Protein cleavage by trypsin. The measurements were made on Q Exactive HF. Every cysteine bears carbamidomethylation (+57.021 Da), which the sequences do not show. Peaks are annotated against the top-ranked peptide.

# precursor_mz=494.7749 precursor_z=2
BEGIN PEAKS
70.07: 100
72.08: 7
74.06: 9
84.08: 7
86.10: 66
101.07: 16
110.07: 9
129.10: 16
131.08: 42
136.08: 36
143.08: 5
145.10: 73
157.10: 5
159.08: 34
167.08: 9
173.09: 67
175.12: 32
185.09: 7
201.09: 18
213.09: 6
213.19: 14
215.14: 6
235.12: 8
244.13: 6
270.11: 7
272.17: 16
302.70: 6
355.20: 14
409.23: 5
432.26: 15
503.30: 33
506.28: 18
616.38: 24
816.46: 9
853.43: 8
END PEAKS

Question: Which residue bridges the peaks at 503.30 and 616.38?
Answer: The two peaks differ by 113.08; this matches leucine or isoleucine (L/I), residue mass 113.08.

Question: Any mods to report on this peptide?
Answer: Modifications to report: none.

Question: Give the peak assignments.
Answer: 175.12 -> y1+ +R, 432.26 -> y4+ +GSL, 503.30 -> y5+ +A, 616.38 -> y6+ +I, 816.46 -> y8+ +AE, 173.09 -> b2+ +TA, 244.13 -> b3+ +A, 74.06 -> a1+, 145.10 -> a2+, 143.08 -> int. AA, 201.09 -> int. AE, 86.10 -> L/I immonium

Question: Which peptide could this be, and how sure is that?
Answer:
  TAAEIAGSLR | 99%

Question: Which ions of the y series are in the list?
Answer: y1, y4, y5, y6 and y8.

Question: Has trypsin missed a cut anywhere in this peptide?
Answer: Zero.